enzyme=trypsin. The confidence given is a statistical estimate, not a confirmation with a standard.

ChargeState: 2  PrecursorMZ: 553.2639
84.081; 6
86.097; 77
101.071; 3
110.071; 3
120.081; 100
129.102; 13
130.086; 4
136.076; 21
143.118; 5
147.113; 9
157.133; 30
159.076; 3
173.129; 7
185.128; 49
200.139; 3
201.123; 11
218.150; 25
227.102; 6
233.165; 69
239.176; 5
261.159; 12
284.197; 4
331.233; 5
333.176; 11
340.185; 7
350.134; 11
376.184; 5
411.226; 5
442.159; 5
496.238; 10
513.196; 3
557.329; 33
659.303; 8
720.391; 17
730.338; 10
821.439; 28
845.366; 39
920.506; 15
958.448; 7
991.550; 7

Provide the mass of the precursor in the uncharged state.
First m/z − 1.00728, then × 2: 1104.513 Da.

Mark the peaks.
y1+ 147.113
y2+ 218.150
y3+ 333.176
y4+ 496.238
y5+ 659.303
y6+ 730.338
y7+ 845.366
y8+ 958.448
b2+ 261.159
b3+ 376.184
y1-H2O+ 129.102
y1-NH3+ 130.086
y2-H2O+ 200.139
y2-NH3+ 201.123
a2+ 233.165
internal-N[Deamidated]AY 350.134
internal-YYD 442.159
internal-N[Deamidated]AYY 513.196
immonium K-NH3 84.081
immonium L/I 86.097
immonium F 120.081
immonium Y 136.076

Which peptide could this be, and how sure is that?
FLN[Deamidated]AYYDAK
How sure: 0.99